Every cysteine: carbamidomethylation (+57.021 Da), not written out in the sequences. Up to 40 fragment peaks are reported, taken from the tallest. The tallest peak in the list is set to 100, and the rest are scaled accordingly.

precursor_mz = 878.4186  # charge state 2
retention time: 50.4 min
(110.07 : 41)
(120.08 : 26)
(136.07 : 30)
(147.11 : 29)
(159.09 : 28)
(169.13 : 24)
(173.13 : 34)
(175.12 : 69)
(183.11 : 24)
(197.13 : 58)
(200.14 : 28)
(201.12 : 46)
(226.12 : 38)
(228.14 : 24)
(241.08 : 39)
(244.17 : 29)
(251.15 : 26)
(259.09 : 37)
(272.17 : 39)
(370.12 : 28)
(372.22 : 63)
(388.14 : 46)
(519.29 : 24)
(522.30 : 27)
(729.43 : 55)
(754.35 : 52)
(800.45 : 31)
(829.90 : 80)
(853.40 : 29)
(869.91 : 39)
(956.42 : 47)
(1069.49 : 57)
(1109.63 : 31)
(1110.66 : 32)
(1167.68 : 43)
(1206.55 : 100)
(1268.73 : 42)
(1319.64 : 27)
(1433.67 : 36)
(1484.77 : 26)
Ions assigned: 175.12 is y_1+ +R; 754.35 is y_5+; 956.42 is y_7+ +SD; 1069.49 is y_8+ +I; 1206.55 is y_9+ +H; 1319.64 is y_10+ +I; 1433.67 is y_11+ +N; 829.90 is y_13++ +PQ; 800.45 is b_7+; 869.91 is parent-NH3++; 173.13 is int IS-CO; 183.11 is int IS-H2O; 200.14 is int NI-CO; 201.12 is int IS; 226.12 is int PQ; 228.14 is int NI; 251.15 is int IH; 110.07 is H immonium; 136.07 is Y immonium; 159.09 is W immonium
Best hit: PPQNIHISDEWYTR
Match confidence: 99%
Not ruled out: none close
Theoretical neutral mass: 1754.8376 Da | Cleavages seen: 8 of 13 | Source protein: Collagen alpha-1(XII) chain (COL12A1, F1N401) | Protein's organism: Bos taurus | Neutral mass: 1754.823 Da

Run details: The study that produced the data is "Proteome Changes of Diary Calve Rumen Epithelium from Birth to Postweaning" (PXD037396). Organism: Bos taurus. Conditions of this sample: strain: Holstein; material: rumen epithelium. Proteins were proteolysed with trypsin. The peptide ions were fragmented by HCD; the mass spectrometer was Q Exactive HF.